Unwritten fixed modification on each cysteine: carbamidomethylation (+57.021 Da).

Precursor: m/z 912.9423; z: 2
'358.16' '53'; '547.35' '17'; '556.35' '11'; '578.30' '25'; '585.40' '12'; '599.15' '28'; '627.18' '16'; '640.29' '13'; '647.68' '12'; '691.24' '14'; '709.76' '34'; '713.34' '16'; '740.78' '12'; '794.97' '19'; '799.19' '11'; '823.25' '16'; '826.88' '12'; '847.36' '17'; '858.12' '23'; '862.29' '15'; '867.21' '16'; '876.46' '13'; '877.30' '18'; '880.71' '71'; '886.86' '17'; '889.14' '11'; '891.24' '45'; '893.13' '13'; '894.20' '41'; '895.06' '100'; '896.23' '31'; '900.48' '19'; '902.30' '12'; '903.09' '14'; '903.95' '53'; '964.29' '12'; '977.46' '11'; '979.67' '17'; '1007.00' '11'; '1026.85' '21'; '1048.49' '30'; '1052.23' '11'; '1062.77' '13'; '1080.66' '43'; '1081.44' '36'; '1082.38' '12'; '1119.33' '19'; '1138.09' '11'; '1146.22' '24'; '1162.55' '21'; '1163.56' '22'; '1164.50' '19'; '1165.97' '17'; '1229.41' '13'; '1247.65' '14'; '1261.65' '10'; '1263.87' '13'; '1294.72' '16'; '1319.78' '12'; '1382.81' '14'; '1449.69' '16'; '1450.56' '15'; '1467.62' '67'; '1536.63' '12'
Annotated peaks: 358.16 = y4 | 578.30 = y6 | 876.46 = y9 | 977.46 = y10 | 1048.49 = y11 | 1162.55 = y12 | 1261.65 = y13 | 826.88 = y16 2+ | 862.29 = y17 2+ | 1247.65 = b12 | 1467.62 = b14 | 1449.69 = b14-H2O | 903.95 = precursor-H2O 2+
Ranking:
1) TAEN[Deamidated]FVNATGLQGYPGGK [90%]
Formula: C80H121N21O28; Precursor error: +0.6 ppm; Bonds covered: 9 of 17; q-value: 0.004; Measured neutral mass: 1823.870 Da

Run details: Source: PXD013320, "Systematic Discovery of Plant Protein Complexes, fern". Sample from Ceratopteris richardii. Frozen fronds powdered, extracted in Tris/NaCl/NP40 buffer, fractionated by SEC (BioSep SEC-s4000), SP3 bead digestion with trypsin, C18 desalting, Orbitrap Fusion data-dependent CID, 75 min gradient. Sample details: run type: fraction series; material: frond extract; extract: native extract, size exclusion chromatography. Proteins were subjected to digestion with trypsin. Spectra from Orbitrap Fusion. Fragment tolerance: 0.5 m/z.